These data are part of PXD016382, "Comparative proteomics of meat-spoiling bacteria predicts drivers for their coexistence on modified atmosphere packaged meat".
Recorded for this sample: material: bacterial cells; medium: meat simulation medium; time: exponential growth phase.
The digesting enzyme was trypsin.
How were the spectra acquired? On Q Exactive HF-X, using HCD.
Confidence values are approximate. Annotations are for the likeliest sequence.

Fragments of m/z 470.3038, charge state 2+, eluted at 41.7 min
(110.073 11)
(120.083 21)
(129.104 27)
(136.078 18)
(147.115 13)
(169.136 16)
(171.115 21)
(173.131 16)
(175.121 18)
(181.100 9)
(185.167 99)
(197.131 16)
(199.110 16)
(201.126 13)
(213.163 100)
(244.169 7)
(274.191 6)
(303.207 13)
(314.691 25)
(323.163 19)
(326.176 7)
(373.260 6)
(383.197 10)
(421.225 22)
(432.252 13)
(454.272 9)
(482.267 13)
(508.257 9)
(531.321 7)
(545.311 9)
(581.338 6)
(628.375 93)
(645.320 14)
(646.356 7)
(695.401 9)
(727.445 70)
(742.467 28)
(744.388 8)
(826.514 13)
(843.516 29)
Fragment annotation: 147.115 y1; 303.207 y3; 432.252 y4; 531.321 y5; 628.375 y6; 314.691 y6^2; 727.445 y7; 826.514 y8; 213.163 b2; 129.104 y1-18; 185.167 a2; 169.136 int VP-28; 197.131 int VP; 326.176 int PVE; 383.197 int PVEG; 482.267 int PVEGV
Proposed peptide: IVVPVEGVK
Chance of being right: 0.99
Mods: none | Precursor error: +13.8 ppm | Taxon: Carnobacterium divergens | Measured neutral mass: 938.593 Da